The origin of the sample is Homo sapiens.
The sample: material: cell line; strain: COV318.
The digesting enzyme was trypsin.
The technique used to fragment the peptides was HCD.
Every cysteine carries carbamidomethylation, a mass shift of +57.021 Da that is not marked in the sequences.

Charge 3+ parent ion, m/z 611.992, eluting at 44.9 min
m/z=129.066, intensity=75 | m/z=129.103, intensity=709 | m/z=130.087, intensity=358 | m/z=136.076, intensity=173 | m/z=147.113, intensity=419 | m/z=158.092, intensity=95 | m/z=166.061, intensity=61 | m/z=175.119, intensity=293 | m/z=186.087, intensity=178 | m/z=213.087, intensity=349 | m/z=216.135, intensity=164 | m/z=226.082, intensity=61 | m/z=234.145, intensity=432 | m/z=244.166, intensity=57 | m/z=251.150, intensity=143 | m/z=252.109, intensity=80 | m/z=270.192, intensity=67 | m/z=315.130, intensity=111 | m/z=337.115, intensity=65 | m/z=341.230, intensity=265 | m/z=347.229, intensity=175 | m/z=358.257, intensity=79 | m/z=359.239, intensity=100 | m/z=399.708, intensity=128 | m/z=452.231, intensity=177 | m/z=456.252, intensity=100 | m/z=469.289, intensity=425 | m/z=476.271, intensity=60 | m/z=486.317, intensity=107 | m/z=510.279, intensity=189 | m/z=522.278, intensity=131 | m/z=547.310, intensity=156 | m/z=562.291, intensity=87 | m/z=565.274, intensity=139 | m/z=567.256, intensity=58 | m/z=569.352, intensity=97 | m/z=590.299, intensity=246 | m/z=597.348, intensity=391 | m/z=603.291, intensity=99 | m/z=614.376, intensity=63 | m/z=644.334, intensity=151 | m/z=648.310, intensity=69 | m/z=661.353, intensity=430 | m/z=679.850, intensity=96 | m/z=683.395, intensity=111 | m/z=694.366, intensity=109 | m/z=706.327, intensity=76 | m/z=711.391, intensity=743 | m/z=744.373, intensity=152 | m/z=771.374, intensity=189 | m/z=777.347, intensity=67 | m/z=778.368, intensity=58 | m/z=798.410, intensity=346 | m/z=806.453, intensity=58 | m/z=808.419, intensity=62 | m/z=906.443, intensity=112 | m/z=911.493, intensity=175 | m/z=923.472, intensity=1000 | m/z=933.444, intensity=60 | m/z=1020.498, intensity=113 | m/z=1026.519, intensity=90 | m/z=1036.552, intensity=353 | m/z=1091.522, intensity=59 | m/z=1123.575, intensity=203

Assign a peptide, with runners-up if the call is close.
  RLAQQNPDLHNAELSK | high

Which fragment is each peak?
129.103 y1-18
130.087 y1-17
147.113 y1
158.092 internal NA-28
186.087 internal NA
213.087 internal PD
216.135 y2-18
234.145 y2
251.150 internal LH
252.109 internal HN
270.192 b2
315.130 internal NAE
341.230 b3
347.229 y3
399.708 y7^2
456.252 y8^2
469.289 b4
476.271 y4
547.310 y5
562.291 y10^2
569.352 a5
597.348 b5
644.334 b11^2
648.310 internal PDLHNA
661.353 y6
679.850 b12^2
683.395 a6
694.366 b6-17
711.391 b6
744.373 b13^2
798.410 y7
906.443 b8-17
911.493 y8
923.472 b8
1026.519 y9
1036.552 b9
1123.575 y10

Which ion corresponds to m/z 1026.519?
The ion y9 gives the peak at m/z 1026.519; it corresponds to the last 9 residues (DLHNAELSK), charge 1+.

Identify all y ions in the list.
y1, y2, y3, y4, y5, y6, y7, y8, y9 and y10.

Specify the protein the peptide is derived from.
Transcription factor SOX-17 (SOX17, Q9H6I2), residues 85 to 100.

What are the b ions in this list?
b2, b3, b4, b5, b6, b8, b9, b11, b12 and b13.